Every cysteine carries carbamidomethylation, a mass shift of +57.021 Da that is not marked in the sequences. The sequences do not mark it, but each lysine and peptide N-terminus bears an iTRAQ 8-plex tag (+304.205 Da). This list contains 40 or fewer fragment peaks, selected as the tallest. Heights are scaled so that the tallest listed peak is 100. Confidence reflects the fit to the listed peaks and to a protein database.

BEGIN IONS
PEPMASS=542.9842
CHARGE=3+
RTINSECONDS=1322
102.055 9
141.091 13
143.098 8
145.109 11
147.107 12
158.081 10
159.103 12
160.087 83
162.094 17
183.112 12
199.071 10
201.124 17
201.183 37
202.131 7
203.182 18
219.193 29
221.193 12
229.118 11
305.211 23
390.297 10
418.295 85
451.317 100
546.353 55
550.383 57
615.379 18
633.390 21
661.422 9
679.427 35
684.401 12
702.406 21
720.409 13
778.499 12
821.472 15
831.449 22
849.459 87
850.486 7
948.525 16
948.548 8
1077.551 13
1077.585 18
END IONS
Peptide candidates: {"LQSSEVEVK": "99%"}
Elemental formula: C57[13C]14H123N17[15N]2O23; Bond coverage: 8 of 8; Observed mass: 1625.931 Da; Order not fixed by the main ion series: none
Peak annotations: imm. E at 102.055 | internal EV-CO at 201.124 | internal EV at 229.118 | intact tag at 305.211 | a1 at 390.297 | b1 at 418.295 | y1 at 451.317 | b2 at 546.353 | y2 at 550.383 | b3-H2O at 615.379 | b3 at 633.390 | y3-H2O at 661.422 | y3 at 679.427 | b4-H2O at 702.406 | b4 at 720.409 | y4 at 778.499 | b5-H2O at 831.449 | b5 at 849.459 | b6 at 948.525 | b7 at 1077.585

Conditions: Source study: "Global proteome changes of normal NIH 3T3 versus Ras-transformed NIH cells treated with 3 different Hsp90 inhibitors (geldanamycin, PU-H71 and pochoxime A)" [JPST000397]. Sample from Mus musculus. Experimental condition: material: cultured fibroblast cells; time: 24 h treatment; medium: DMEM with 10% fetal bovine serum; mixed in run: normal NIH-3T3 and Ras-transformed NIH-3T3 cells treated with vehicle (DMSO), geldanamycin, PU-H71 or pochoxime A. The proteins had been digested by trypsin. Instrument = TripleTOF 5600.